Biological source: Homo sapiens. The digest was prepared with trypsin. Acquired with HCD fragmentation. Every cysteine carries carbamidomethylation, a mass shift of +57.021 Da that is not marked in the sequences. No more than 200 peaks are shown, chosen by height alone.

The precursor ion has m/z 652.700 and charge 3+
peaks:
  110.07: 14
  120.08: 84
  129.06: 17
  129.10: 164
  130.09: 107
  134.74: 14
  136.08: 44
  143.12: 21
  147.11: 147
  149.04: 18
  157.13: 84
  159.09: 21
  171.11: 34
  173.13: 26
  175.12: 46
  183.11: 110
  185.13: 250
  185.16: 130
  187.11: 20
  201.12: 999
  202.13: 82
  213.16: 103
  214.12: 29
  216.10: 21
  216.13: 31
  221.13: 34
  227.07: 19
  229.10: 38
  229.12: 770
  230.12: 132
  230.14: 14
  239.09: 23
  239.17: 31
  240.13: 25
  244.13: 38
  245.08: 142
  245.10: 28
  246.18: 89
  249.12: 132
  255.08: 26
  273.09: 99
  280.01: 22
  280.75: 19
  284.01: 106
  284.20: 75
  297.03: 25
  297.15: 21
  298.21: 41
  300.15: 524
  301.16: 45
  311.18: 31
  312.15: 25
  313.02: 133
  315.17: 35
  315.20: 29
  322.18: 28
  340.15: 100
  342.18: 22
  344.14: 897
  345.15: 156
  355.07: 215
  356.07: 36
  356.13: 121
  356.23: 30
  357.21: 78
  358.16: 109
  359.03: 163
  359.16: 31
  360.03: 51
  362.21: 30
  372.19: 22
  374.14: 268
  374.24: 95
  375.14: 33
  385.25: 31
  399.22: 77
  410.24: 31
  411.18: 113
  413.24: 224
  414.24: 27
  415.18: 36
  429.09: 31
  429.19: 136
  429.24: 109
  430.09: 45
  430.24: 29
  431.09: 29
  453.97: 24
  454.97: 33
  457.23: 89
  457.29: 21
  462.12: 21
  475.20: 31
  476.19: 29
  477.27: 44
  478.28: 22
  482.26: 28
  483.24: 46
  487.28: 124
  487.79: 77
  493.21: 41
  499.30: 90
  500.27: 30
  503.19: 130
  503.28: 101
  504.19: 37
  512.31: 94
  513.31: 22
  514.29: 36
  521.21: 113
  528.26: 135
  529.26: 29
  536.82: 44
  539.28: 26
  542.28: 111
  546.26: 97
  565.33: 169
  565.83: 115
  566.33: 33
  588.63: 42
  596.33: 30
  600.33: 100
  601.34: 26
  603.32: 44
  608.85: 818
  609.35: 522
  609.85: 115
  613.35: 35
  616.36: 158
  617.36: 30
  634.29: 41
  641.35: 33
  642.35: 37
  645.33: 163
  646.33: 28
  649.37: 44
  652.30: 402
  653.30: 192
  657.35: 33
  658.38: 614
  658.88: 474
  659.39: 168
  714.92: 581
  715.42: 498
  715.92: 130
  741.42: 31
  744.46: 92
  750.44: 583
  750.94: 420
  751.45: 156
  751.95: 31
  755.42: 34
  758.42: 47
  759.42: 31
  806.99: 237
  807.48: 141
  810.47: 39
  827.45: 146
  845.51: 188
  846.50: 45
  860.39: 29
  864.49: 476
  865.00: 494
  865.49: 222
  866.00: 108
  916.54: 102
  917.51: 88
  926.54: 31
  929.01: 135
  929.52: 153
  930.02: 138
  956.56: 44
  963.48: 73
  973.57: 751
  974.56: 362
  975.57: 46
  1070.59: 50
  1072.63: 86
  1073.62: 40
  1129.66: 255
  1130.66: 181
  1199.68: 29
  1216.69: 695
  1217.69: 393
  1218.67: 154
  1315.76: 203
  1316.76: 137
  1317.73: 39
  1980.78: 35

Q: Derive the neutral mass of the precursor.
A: 1955.078 Da, where the mass equals 3 times (m/z − 1.00728).

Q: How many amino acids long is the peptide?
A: Peptide length = 19 residues.

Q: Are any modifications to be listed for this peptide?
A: No.

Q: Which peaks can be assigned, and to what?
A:
129.06,internal GA
129.10,y1-H2O
130.09,y1-NH3
147.11,y1
157.13,internal LA-CO
185.13,internal LA
185.16,internal LV-CO
187.11,internal VS
201.12,a2
202.13,a2 iso1
213.16,internal LV
214.12,internal GVG
227.07,internal ED-H2O
229.12,b2
230.12,b2 iso1
244.13,internal VSG
245.08,internal ED
246.18,y2
284.20,internal ALV
298.21,internal LAL
300.15,internal DLA
301.16,internal DLA iso1
340.15,internal EDL-H2O
344.14,b3
345.15,b3 iso1
356.23,y3-H2O
357.21,y3-NH3
358.16,internal EDL
374.24,y3
413.24,internal DLAL
414.24,internal DLAL iso1
429.19,internal EDLA
457.23,b4
487.28,y9++
500.27,a5
503.28,y4
528.26,b5
529.26,b5 iso1
536.82,y10++
565.33,y11++
565.83,y11++ iso1
566.33,y11++ iso2
600.33,y12-NH3++
608.85,y12++
609.35,y12++ iso1
609.85,y12++ iso2
613.35,a6
616.36,y5
617.36,y5 iso1
641.35,b6
649.37,y13-H2O++
658.38,y13++
658.88,y13++ iso1
659.39,y13++ iso2
714.92,y14++
715.42,y14++ iso1
715.92,y14++ iso2
744.46,y6
750.44,y15++
750.94,y15++ iso1
751.45,y15++ iso2
751.95,y15++ iso3
806.99,y16++
827.45,b8
845.51,y7
864.49,y17++
865.00,y17++ iso1
865.49,y17++ iso2
866.00,y17++ iso3
916.54,y8
929.01,y18++
929.52,y18++ iso1
930.02,y18++ iso2
973.57,y9
974.56,y9 iso1
975.57,y9 iso2
1072.63,y10
1129.66,y11
1130.66,y11 iso1
1216.69,y12
1217.69,y12 iso1
1315.76,y13
1316.76,y13 iso1

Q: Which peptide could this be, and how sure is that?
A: VEDLALVSGVGATKLEQVK (90%)

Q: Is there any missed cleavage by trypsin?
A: Total missed: 1 (after K14).